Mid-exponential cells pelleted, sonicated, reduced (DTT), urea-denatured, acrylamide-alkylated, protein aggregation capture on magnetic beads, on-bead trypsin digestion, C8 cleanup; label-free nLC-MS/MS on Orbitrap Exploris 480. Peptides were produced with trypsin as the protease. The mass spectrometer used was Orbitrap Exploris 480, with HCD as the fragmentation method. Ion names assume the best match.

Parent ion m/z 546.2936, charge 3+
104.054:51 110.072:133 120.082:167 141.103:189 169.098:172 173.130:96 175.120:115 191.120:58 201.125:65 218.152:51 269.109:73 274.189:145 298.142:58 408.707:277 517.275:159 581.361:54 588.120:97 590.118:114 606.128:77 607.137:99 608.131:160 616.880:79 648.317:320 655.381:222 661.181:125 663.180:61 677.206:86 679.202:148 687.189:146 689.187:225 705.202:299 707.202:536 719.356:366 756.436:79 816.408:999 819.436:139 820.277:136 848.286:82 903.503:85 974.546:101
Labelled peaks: [(120.08, "immonium F"), (173.13, "a2"), (201.13, "b2"), (218.15, "y2"), (298.14, "b3-H2O"), (655.38, "y6"), (756.44, "y7"), (903.50, "y8"), (974.55, "y9")]
Rank 1: LSDSLFAFTPPKDAK
Confidence: strong
Close rivals: -
Modified residues: none; Monoisotopic mass: 1635.8508 Da; Backbone bonds with an ion: 6 of 14; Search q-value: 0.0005; From protein: Outer membrane lipoprotein carrier protein LolA (C3Y92_11545, A0A4P6HP17); Residues the ladder does not order: L1-S2, D3-F6, P10-D13, A14-K15